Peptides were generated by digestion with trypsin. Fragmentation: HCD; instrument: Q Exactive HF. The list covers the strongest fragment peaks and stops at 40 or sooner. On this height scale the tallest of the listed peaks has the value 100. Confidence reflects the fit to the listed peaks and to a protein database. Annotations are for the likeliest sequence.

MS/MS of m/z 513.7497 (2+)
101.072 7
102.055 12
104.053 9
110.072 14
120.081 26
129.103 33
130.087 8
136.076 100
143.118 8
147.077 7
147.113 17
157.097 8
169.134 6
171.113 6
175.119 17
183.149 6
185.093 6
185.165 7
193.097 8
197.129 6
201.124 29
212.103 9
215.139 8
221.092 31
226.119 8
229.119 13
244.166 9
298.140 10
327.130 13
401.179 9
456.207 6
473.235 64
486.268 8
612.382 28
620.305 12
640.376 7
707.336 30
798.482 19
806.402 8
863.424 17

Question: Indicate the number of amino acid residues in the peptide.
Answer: 9 residues.

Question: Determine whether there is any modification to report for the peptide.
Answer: No modifications to list.

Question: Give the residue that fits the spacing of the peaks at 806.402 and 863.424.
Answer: The separation is 57.022, consistent with glycine (G) at residue mass 57.021.

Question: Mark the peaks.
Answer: 147.113 y1; 473.235 y4; 620.305 y5; 707.336 y6; 806.402 y7; 863.424 y8; 221.092 b2; 129.103 y1-H2O; 130.087 y1-NH3; 456.207 y4-NH3; 193.097 a2; 157.097 int(GV); 212.103 int(PN); 327.130 int(PND); 120.081 imm(F); 136.076 imm(Y)

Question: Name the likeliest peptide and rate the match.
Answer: YGVSFPNDK
Confidence in the match: confident

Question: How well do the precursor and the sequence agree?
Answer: Expected m/z 513.7482; deviation +3.0 ppm.

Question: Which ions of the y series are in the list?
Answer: y1, y4, y5, y6, y7 and y8.